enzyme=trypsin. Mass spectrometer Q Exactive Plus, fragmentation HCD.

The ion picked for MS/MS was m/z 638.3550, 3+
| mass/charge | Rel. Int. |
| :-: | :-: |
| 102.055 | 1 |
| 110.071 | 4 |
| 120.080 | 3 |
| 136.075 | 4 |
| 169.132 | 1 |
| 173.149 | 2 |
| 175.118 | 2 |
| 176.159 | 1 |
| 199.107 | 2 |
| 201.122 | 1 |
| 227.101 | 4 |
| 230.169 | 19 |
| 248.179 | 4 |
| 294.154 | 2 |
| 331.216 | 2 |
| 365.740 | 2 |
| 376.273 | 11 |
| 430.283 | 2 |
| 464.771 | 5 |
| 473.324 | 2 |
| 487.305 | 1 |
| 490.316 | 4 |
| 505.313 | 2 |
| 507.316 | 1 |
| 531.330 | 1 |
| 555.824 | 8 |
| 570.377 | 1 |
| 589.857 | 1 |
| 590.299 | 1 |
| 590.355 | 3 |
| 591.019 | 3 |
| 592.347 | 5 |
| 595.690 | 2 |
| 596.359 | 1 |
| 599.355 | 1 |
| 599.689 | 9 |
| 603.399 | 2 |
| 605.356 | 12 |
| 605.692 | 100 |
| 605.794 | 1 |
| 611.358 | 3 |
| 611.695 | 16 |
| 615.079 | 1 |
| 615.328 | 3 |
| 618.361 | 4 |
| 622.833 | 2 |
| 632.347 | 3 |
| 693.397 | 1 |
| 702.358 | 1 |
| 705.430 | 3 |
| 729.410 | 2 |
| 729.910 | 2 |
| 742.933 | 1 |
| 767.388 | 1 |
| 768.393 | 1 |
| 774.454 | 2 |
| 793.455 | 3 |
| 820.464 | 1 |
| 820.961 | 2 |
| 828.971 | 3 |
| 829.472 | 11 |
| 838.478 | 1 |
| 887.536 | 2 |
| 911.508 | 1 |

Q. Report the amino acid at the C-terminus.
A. Lysine [K].

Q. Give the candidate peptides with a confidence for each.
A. [+229.1629]-TVTSPGRLS[+79.9663]LSEK[+229.1629], 0.99

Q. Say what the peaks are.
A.
imm. E: 102.055
int. VT: 201.122
intact tag: 230.169
b1: 331.216
y1: 376.273
b2: 430.283
b7^2+: 464.771
y2-H2O: 487.305
y2: 505.313
b3: 531.330
b9-H3PO4^2+: 555.824
y3: 592.347
y9-H3PO4^2+: 599.355
precursor-H3PO4^3+: 605.692
b4: 618.361
precursor-H2O^3+: 632.347
y11-H3PO4^2+: 693.397
y4: 705.430
y12-H3PO4^2+: 742.933
y5-H3PO4: 774.454
y6-H3PO4: 887.536
b7-NH3: 911.508